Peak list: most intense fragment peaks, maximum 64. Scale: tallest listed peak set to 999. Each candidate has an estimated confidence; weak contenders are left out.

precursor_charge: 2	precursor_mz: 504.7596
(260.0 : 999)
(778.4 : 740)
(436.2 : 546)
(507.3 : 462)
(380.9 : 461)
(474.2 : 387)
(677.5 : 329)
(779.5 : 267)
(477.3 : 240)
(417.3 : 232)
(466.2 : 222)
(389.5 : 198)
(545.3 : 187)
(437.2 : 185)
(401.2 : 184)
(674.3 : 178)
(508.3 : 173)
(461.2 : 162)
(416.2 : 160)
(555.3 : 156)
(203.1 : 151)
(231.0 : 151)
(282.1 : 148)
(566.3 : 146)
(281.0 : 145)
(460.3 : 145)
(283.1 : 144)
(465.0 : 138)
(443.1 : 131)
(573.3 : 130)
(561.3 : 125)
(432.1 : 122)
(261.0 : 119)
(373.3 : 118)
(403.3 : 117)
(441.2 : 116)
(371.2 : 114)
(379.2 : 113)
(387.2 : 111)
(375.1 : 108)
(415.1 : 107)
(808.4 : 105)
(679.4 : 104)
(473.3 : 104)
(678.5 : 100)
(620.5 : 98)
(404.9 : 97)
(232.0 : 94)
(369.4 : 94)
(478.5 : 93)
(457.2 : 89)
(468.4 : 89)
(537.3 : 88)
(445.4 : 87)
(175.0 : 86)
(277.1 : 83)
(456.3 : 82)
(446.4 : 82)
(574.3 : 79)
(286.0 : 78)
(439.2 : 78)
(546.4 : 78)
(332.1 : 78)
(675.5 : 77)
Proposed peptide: TETGIAGFGR (0.99)
Modified residues: none
Calculated mass: 1007.5036 Da
Error: +1.0 ppm
Cleavages seen: 7 of 9
Identified fragments: 175.0 y1 | 203.1 a2 | 332.1 b3 | 371.2 b4-18 | 379.2 y3 | 380.9 y8-18^2+ | 436.2 y4 | 437.2 y4 M+1 | 507.3 y5 | 508.3 y5 M+1 | 555.3 b6-18 | 573.3 b6 | 620.5 y6 | 677.5 y7 | 678.5 y7 M+1 | 778.4 y8 | 779.5 y8 M+1

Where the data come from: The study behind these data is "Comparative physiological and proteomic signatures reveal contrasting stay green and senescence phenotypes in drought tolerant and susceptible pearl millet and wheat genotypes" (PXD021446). Organisms in this study: Triticum aestivum and [Pennisetum] glaucum subsp. monodii. Comparative physiological and proteomic study of drought stress responses in drought-tolerant and susceptible genotypes of pearl millet (843-22B, ICTP8203) and wheat (White Fife, TRI 5630). Roots, leaves and seeds were collected from well-watered control and drought-stressed plants with four biological replicates per condition to define stay-green and senescence proteome signatures. Conditions of this sample: extract: total protein, SDS-PAGE pre-fractionated, in-gel tryptic digest. Proteins were subjected to digestion with trypsin. Acquired on LTQ Orbitrap Elite with CID. Fragments were measured at unit resolution, so match them within 0.5 m/z.